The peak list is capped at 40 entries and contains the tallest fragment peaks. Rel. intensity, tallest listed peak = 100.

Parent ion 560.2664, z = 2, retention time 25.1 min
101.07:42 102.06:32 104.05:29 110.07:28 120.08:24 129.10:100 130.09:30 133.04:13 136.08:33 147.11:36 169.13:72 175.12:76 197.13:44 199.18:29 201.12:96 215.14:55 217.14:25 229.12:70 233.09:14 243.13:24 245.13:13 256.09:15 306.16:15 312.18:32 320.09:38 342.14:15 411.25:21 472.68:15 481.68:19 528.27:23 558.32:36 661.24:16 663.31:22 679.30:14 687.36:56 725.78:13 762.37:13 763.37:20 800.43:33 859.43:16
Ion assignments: 175.12 (y1 +R) | 312.18 (y2 +H) | 411.25 (y3 +V) | 558.32 (y4 +F) | 687.36 (y5 +E) | 800.43 (y6 +L) | 320.09 (b3 +DGM(ox)) | 256.09 (b3-CH4SO) | 528.27 (parent-CH4SO++) | 102.06 (imm(E)) | 104.05 (imm(M)) | 110.07 (imm(H)) | 120.08 (imm(F))
Putative peptide: DGM(ox)LEFVHR
Confidence: very high, 99%
PTMs: oxidation on M3
Calculated mass: 1118.5179 Da
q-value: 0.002
From protein: N-acetylmuramoyl-L-alanine amidase (LOC106564993, A0A1S3L7S4)
Residues: 294-302
Measured neutral mass: 1118.518 Da
Order taken from the database: D1-M3

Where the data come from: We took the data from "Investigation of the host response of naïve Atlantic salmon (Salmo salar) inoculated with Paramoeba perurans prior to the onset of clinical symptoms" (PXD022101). Sampled organism(s): Salmo salar. Serum diluted in Tris/SDS buffer, reduced with DTT, FASP clean-up, iodoacetamide alkylation, trypsin digestion, C18 StageTip desalting; 60 min C18 nanoLC gradient, Q Exactive data-dependent top-12 HCD, label-free. Sample details: material: blood serum. The digestion used trypsin. Acquisition details: instrument Q Exactive, fragmentation HCD.